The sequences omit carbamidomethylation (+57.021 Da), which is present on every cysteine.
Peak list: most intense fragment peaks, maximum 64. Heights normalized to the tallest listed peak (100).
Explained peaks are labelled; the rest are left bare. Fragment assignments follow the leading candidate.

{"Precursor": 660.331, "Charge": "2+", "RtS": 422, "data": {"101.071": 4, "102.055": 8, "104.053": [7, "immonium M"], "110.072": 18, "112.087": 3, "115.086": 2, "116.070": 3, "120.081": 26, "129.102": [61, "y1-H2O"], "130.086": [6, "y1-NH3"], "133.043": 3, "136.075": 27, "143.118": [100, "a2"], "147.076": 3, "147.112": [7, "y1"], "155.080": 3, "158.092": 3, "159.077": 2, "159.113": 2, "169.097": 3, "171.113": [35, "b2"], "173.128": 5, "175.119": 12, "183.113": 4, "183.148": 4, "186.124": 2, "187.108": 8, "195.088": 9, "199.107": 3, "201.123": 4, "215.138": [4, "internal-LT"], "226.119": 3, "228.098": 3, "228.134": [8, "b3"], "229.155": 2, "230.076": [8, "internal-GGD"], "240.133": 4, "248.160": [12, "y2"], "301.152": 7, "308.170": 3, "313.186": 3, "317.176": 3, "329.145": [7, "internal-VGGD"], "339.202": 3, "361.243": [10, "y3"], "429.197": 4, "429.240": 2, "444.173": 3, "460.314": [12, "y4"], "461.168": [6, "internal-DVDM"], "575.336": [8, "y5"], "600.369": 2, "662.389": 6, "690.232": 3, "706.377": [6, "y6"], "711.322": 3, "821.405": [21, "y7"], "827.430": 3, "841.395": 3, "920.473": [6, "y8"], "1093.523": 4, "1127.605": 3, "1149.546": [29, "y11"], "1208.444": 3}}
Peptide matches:
* AVGGDVDMDVLTK	confident
Matched intensity: 60% | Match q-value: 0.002 | Source protein: Collagen alpha-2(VI) chain (Col6a2, Q02788) | Protein positions: 990-1002 | Organism: Mus musculus | Order not fixed by the main ion series: A1-V2, G4-D5

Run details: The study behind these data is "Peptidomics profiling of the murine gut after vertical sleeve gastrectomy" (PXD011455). Sample species: Mus musculus. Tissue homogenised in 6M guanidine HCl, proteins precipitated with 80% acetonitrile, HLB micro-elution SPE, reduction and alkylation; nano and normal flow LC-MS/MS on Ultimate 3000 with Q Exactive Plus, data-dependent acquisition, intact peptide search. Sample details: extract: 80% acetonitrile supernatant, HLB solid phase extraction, reduced and alkylated peptides. Enzyme field: none; sample not digested.